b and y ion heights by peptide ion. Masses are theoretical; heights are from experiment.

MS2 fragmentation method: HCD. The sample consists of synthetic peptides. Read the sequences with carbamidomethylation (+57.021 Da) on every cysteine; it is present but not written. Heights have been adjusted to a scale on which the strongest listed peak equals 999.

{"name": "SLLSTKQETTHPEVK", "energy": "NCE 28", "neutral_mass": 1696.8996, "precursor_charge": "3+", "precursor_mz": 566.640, "peakList": [[147.113,90,"y1"],[201.123,679,"b2"],[246.181,210,"y2"],[305.171,40,"y5^2+"],[314.207,70,"b3"],[355.695,10,"y6^2+"],[401.239,20,"b4"],[406.219,30,"y7^2+"],[472.277,230,"y4"],[534.770,30,"y9^2+"],[598.817,90,"y10^2+"],[609.336,40,"y5"],[613.822,40,"b11^2+"],[649.341,120,"y11^2+"],[662.349,10,"b12^2+"],[692.857,669,"y12^2+"],[710.383,40,"y6"],[726.870,230,"b13^2+"],[749.399,999,"y13^2+"],[776.404,60,"b14^2+"],[805.941,20,"y14^2+"],[811.431,40,"y7"],[887.483,20,"b8"],[940.473,30,"y8"],[1068.532,50,"y9"],[1089.579,20,"b10"]]}

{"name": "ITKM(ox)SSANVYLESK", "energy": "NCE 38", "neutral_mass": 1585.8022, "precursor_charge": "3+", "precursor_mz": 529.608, "peakList": [[147.113,240,"y1"],[215.139,180,"b2"],[234.145,999,"y2"],[320.171,30,"y5^2+"],[332.670,10,"b6^2+"],[343.234,40,"b3"],[363.187,380,"y3"],[368.189,20,"b7^2+"],[425.210,40,"b8^2+"],[474.745,20,"b9^2+"],[476.271,689,"y4"],[490.269,60,"b4"],[577.301,30,"b5"],[639.335,869,"y5"],[664.333,40,"b6"],[686.842,20,"y12^2+"],[735.371,80,"b7"],[738.403,170,"y6"],[849.413,140,"b8"],[852.446,110,"y7"],[923.483,40,"y8"],[948.482,20,"b9"],[1010.515,30,"y9"],[1097.547,50,"y10"],[1244.583,20,"y11"]]}

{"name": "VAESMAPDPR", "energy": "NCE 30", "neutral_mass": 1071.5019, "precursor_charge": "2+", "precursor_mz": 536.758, "peakList": [[171.113,210,"b2"],[175.119,40,"y1"],[272.172,999,"y2"],[300.155,50,"b3"],[387.187,40,"b4"],[484.251,150,"y4"],[518.228,30,"b5"],[555.289,180,"y5"],[589.265,30,"b6"],[686.329,110,"y6"],[773.361,230,"y7"],[902.404,190,"y8"],[973.441,80,"y9"]]}

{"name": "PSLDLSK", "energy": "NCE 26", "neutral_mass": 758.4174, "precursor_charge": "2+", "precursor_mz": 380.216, "peakList": [[147.113,180,"y1"],[185.092,150,"b2"],[234.145,150,"y2"],[298.176,20,"b3"],[347.229,160,"y3"],[413.203,190,"b4"],[462.256,140,"y4"],[526.287,40,"b5"],[575.340,310,"y5"],[613.319,30,"b6"],[662.372,999,"y6"]]}